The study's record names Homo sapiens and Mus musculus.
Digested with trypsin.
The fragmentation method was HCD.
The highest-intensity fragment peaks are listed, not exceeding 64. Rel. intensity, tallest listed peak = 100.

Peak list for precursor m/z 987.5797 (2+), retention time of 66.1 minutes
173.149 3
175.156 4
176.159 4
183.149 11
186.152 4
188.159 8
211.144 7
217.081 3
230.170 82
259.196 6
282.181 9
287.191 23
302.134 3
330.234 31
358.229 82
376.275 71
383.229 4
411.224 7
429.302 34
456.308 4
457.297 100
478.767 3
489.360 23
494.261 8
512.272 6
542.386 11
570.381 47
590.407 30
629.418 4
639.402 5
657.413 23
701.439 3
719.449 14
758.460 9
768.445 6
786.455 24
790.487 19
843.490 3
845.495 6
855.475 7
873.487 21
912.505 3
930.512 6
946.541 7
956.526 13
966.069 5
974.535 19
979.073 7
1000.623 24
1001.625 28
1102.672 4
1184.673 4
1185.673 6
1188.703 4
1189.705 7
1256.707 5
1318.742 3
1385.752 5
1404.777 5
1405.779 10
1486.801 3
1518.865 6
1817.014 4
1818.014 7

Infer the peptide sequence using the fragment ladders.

The neutral mass calculated from the precursor m/z 987.5797 and charge 2+ is 1973.145 Da.

The y ladder begins at 19.018 (water plus a proton) and is read from the C-terminus:
y1 376.275: +357.257 = K(+229.16)
y2 489.360: +113.085 = L/I
y3 590.407: +101.047 = T
y4 719.449: +129.042 = E
y5 790.487: +71.038 = A
y7 1000.623: +210.136 = a gap that fits L/I + P (order open)
y9 1188.703: +188.080 = a gap that fits G + M, or S + T (order open)
y11 1404.777: +216.074 = a gap that fits D + T, or E + S (order open)
Between the last y ion and the whole peptide (MH+): 569.38 = a gap, not read here

b ladder (N-terminus first), start = proton (1.007):
b1 287.191: +286.184 = G with the terminal +229.16
b2 358.229: +71.038 = A
b3 457.297: +99.068 = V
b4 570.381: +113.084 = L/I
b5 657.413: +87.032 = S
b6 786.455: +129.042 = E
b7 873.487: +87.032 = S
b8 974.535: +101.048 = T
b10 1184.673: +210.138 = a gap that fits L/I + P (order open)

So far the sequence reads [TMT6plex]-GAVLSEST[210.138]AETLK[TMT6plex], with masses in place of the unread parts. Any L could be I.

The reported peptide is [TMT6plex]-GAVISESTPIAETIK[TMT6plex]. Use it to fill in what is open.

Gap 210.138 -> PI (210.137)
Calculated mass 1973.145 Da; observed 1973.145 Da.

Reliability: 99%
Explained peaks: y1 (376.275) | y2 (489.360) | y3 (590.407) | y4 (719.449) | y5 (790.487) | y7 (1000.623) | y9 (1188.703) | y11 (1404.777) | b1 (287.191) | b2 (358.229) | b3 (457.297) | b4 (570.381) | b5 (657.413) | b6 (786.455) | b7 (873.487) | b8 (974.535) | b10 (1184.673) | y4-H2O (701.439) | b5-H2O (639.402) | b6-H2O (768.445) | b7-H2O (855.475) | b8-H2O (956.526) | a1 (259.196) | a2 (330.234) | a3 (429.302) | a4 (542.386) | a5 (629.418) | a6 (758.460) | a7 (845.495) | a8 (946.541) | precursor-NH3²⁺ (979.073) | internal-PI-CO (183.149) | internal-PI (211.144) | internal-SE (217.081) | internal-PIA (282.181) | internal-AET (302.134) | internal-TPIA (383.229) | internal-PIAE (411.224) | internal-PIAET (512.272) | whole tag (230.170) | y7+i (1001.625) | b10+i (1185.673)